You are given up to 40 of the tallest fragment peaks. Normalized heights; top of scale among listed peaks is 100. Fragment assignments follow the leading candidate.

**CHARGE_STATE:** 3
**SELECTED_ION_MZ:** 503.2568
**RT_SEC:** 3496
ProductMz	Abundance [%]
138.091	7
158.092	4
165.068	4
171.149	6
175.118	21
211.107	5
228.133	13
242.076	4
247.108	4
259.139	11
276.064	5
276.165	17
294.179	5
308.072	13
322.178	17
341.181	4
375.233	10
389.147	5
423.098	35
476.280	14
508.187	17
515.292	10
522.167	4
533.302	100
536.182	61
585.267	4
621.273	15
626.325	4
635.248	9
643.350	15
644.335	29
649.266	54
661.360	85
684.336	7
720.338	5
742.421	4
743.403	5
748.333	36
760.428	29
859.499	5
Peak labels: 175.118 = y1, 276.165 = y2, 375.233 = y3, 476.280 = y4, 533.302 = y5, 661.360 = y6, 760.428 = y7, 859.499 = y8, 308.072 = b2, 423.098 = b3, 536.182 = b4, 649.266 = b5, 748.333 = b6, 158.092 = y1-NH3, 259.139 = y2-NH3, 515.292 = y5-H2O, 643.350 = y6-H2O, 644.335 = y6-NH3, 322.178 = y6-H2O²⁺, 742.421 = y7-H2O, 743.403 = y7-NH3, 585.267 = b5-CH4SO, 684.336 = b6-CH4SO, 508.187 = a4, 621.273 = a5, 720.338 = a6, 228.133 = int. VQ, 276.064 = int. C[Carbamidomethyl]D, 389.147 = int. C[Carbamidomethyl]DL
Interpretation: M[Oxidation]C[Carbamidomethyl]DLIVVQGTVTR
Match confidence: confident
PTMs: oxidation on M1 and carbamidomethylation on C2
Calculated mass: 1506.7534 Da
Error: -3.2 ppm
Backbone bonds with an ion: 11 of 12
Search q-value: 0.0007
Source protein: NADH-quinone oxidoreductase subunit B (nuoB, A0A060HIR2)
Species: Nitrososphaera viennensis
Precursor neutral mass: 1506.749 Da
Residues the ladder does not order: M1-C2

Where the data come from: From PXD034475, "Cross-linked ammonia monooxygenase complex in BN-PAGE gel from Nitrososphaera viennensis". This sample is of Nitrososphaera viennensis EN76 origin. Recorded for this sample: strain: EN76; material: membrane protein complex (ammonia monooxygenase band); treatment: DSSO cross-linking; medium: freshwater medium with ammonium chloride and pyruvate, continuous culture; extract: DDM membrane extract, BN-PAGE band 7. Protein cleavage by trypsin. For these measurements the instrument was Q Exactive HF and fragmentation was done by HCD.